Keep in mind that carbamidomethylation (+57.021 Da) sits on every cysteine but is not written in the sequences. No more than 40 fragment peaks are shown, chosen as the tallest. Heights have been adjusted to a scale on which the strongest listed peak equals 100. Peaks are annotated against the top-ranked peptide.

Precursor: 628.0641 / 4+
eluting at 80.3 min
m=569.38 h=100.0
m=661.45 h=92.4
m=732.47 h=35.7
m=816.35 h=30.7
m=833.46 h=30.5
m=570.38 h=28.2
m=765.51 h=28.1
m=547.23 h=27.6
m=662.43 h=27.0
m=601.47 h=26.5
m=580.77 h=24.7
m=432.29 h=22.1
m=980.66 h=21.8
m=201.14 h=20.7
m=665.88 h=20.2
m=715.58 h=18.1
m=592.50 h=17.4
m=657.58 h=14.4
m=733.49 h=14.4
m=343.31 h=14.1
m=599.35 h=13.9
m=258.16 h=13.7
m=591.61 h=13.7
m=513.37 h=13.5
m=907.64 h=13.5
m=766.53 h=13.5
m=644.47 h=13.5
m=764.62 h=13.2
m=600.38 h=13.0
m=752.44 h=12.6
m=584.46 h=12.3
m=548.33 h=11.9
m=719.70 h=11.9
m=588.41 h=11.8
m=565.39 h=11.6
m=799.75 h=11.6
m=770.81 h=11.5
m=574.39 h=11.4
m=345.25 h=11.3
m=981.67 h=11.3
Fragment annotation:
y6: 661.45
y7: 732.47
y8-17: 816.35
y8: 833.46
b14^2+: 765.51
y5: 547.23
y6 isotope: 662.43
y4: 432.29
y9: 980.66
b2: 201.14
b12-18^2+: 657.58
y7 isotope: 733.49
a4: 343.31
b3: 258.16
y5 isotope: 548.33
y3: 345.25
y9 isotope: 981.67
Candidate: SLGISPFHEYAEVVFTANDSGLR
Reliability: 0.99
Calculated mass: 2508.2285 Da | Mass error: -0.5 ppm | From protein: Transthyretin (TTR, P12303) | Neutral mass: 2508.227 Da | Order taken from the database: S1-L2, I4-V14, G21-R23

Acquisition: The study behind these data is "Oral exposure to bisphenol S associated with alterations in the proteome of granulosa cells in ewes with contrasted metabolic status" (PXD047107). organism=Ovis aries. The study examines how chronic oral bisphenol S exposure (0 or 50 µg/kg/day) affects the granulosa cell proteome of ewes on restricted or well-fed diets, in a 2x2 design with 4 pooled biological replicates per group. Experimental condition: strain: Ile-de-France; material: granulosa cells from preovulatory follicles; fraction: gel band 4. Proteolysis: trypsin. Instrument of acquisition: LTQ Orbitrap Velos. Fragment m/z values are accurate only to about 0.5.